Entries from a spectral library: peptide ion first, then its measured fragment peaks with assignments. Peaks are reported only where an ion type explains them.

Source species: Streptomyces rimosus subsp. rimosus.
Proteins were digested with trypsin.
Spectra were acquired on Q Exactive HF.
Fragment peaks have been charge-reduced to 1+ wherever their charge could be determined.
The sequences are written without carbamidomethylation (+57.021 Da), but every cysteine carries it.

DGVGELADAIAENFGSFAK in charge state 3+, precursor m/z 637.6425
145.061 47 a2
147.113 123 y1
157.134 87 LA-CO internal
159.076 55 GE-CO internal
173.056 129 b2
173.092 108 AE-CO internal
185.129 92 LA internal
187.072 218 GE internal
201.088 119 AE internal
218.151 161 y2
226.083 49 EN-H2O internal
234.124 63 NF-CO internal
244.092 54 EN internal
244.129 123 a3
258.109 130 ADA internal
262.119 48 NF internal
272.124 149 b3
274.119 86 FGS-H2O internal
292.130 84 FGS internal
300.156 377 GEL internal
315.130 68 AEN internal
329.147 55 b4
363.167 51 GSFA internal
365.220 190 y3
371.194 165 GELA internal
430.197 49 a5
452.252 170 y4
458.188 132 b5
509.274 534 y5
553.266 72 b6-H2O
571.278 110 b6
624.299 97 b7-H2O
642.310 137 b7
656.341 385 y6
739.327 79 b8-H2O
753.356 127 y7-NH3
757.337 214 b8
770.385 536 y7
800.380 42 a9
810.364 178 b9-H2O
828.375 306 b9
881.415 89 y8-H2O
882.406 122 y8-NH3
899.427 505 y8
941.460 45 b10
952.451 42 y9-H2O
953.441 143 y9-NH3
970.465 999 y9
1083.550 159 y10
1154.585 77 y11
1269.613 111 y12
1340.657 55 y13
Confidence in the match: 0.99

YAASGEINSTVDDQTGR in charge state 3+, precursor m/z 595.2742
136.076 920 Y immonium
158.092 156 y1-NH3
175.120 715 y1
207.113 301 a2
235.107 366 b2
333.191 153 y3
461.249 234 y4
576.276 493 y5
579.246 178 b6
691.302 999 y6
790.373 559 y7
978.457 157 y9
1092.491 135 y10
Confidence in the match: 0.99

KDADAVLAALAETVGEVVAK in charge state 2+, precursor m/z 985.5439
147.113 133 y1
218.150 247 y2
226.119 76 b2-H2O
244.129 179 b2
286.140 109 DAV internal
315.167 165 b3
317.219 233 y3
357.176 68 ADAV internal
373.136 137 DADA internal
385.208 79 ALAE internal
412.181 124 b4-H2O
416.288 182 y4
430.194 300 b4
501.231 242 b5
572.307 247 a6
582.285 118 b6-H2O
600.299 579 b6
602.354 313 y6
685.386 124 a7
695.372 96 b7-H2O
701.423 121 y7
713.383 508 b7
784.420 442 b8
802.468 207 y8
855.458 415 b9
931.511 247 y9
968.541 339 b10
1002.548 491 y10
1039.579 204 b11
1115.633 458 y11
1168.625 153 b12
1186.671 630 y12
1251.655 152 b13-H2O
1257.707 793 y13
1269.667 162 b13
1350.729 182 b14-H2O
1370.793 794 y14
1469.859 227 y15
1540.900 130 y16
1554.802 136 b16
1970.082 999 precursor
Confidence in the match: 0.99

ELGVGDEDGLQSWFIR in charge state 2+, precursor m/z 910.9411
129.103 227 GV-CO internal
157.098 102 GV internal
175.120 232 y1
215.140 210 a2
225.124 218 b2-H2O
243.134 88 b2
245.076 31 DE internal
272.126 36 VGD internal
282.144 73 b3-H2O
288.203 104 y2
300.155 244 b3
302.098 36 GDE internal
329.146 50 GVGD internal
381.215 75 b4-H2O
435.272 191 y3
553.265 31 b6-H2O
621.352 120 y4
708.384 323 y5
819.412 60 y6-NH3
836.445 346 y6
949.533 85 y7
1006.549 488 y8
1121.576 334 y9
1250.620 283 y10
1365.647 177 y11
1404.658 78 y12-H2O
1422.668 999 y12
1521.741 61 y13
1578.759 179 y14
Confidence in the match: 0.99

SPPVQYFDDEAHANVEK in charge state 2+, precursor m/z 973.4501
147.113 50 y1
157.098 999 a2
169.134 133 PV-CO internal
185.093 615 b2
197.129 78 PV internal
258.146 81 y2-H2O
264.135 216 b3-H2O
276.157 81 y2
282.145 469 b3
294.183 74 PPV internal
325.188 178 PVQ internal
353.221 102 a4
363.208 56 b4-H2O
375.227 60 y3
381.215 245 b4
422.242 131 PPVQ internal
489.273 102 y4
491.265 67 b5-H2O
509.273 294 b5
560.305 193 y5
654.332 49 b6-H2O
672.339 131 b6
697.365 211 y6
768.409 99 y7
897.445 168 y8
964.950 55 precursor-NH3++
1012.473 170 y9
1127.495 167 y10
1274.569 501 y11
1419.622 50 y12-H2O
1437.629 617 y12
1547.689 173 y13-H2O
1548.670 213 y13-NH3
1565.688 143 y13
1743.811 52 y15-H2O
1744.827 108 y15-H2O isotope
1761.814 984 y15
1858.862 724 y16
Confidence in the match: 0.99

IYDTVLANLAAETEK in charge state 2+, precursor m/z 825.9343
136.076 559 Y immonium
147.113 81 y1
185.165 100 VL-CO internal
201.124 126 TV internal
213.160 95 VL internal
217.082 170 DT internal
249.160 593 a2
258.145 100 y2-H2O
277.155 307 b2
279.100 94 YD internal
298.141 163 DTV-H2O internal
299.172 117 LAN internal
314.207 75 TVL internal
316.151 151 DTV internal
362.135 256 YDT-H2O internal
370.210 76 ANLA internal
377.204 187 y3
380.146 181 YDT internal
392.183 236 b3
429.239 103 DTVL internal
475.220 239 b4-H2O
479.216 79 YDTV internal
493.231 215 b4
506.248 188 y4
574.289 102 b5-H2O
577.284 331 y5
592.297 89 b5
648.322 310 y6
761.406 174 y7
875.446 364 y8
946.486 664 y9
1059.571 999 y10
1158.640 205 y11
1259.685 157 y12
1374.720 315 y13
Confidence in the match: 0.99